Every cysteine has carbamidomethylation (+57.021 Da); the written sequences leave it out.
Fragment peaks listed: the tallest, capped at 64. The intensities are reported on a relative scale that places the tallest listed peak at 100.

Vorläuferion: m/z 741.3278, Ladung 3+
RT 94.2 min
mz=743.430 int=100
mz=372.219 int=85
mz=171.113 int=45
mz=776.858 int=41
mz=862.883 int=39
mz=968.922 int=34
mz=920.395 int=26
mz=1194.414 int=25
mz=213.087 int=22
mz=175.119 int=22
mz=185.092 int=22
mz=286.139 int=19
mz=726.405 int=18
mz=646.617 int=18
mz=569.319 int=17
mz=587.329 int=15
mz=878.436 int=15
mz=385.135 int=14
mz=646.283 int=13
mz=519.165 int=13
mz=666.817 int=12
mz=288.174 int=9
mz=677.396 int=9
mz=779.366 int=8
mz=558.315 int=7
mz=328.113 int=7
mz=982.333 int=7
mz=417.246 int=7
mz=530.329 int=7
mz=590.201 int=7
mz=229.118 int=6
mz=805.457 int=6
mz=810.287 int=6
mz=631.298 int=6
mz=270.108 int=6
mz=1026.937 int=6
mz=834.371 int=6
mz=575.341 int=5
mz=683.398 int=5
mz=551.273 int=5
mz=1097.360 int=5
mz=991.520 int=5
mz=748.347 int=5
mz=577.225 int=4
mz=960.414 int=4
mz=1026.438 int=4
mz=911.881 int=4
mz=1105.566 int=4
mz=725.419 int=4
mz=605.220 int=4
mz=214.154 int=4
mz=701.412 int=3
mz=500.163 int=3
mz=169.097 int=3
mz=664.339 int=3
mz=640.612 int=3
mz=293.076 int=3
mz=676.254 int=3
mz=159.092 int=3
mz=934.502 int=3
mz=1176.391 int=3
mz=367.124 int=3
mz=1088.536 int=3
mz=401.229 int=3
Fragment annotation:
- 159.092: immonium W
- 169.097: int PA
- 171.113: b2
- 175.119: y1
- 185.092: int DP-CO
- 213.087: int DP
- 229.118: int LD
- 270.108: int PDG
- 286.139: b3
- 288.174: y4(2+)
- 328.113: int DPD
- 372.219: y6(2+)
- 385.135: int DPDG
- 401.229: int PFR
- 519.165: int CGWD
- 558.315: y4-NH3
- 569.319: int PAPFR
- 575.341: y4
- 605.220: int PDGDGY
- 631.298: y10(2+)
- 646.283: y17(3+)
- 646.617: y17(3+) iso1
- 666.817: y11(2+)
- 726.405: y6-NH3
- 743.430: y6
- 748.347: y12(2+)
- 776.858: y13(2+)
- 834.371: y14(2+)
- 862.883: y15(2+)
- 911.881: y16-NH3(2+)
- 920.395: y16(2+)
- 960.414: y17-NH3(2+)
- 968.922: y17(2+)
- 1026.438: y18(2+)
- 1026.937: y18(2+) iso1
Best match: GLDPDGDGYACGWDPAPFRR
Match confidence: almost certain
Mass error: -1.4 ppm | Cleavages seen: 12 of 19 | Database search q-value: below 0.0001 | Protein match: Excalibur calcium-binding domain-containing protein (SPO2968, Q5LP81) | Taxon: Ruegeria pomeroyi | Order not shown by the fragments: G1-L2, C11-D14, P15-A16, P17-R19

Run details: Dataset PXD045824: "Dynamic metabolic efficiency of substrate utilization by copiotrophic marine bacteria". The study covers Alteromonas macleodii and Ruegeria pomeroyi DSS-3. The sample: strain: DSS-3; material: cells; medium: glucose + acetate. Proteolysis: trypsin. Instrument for these spectra: Orbitrap Fusion.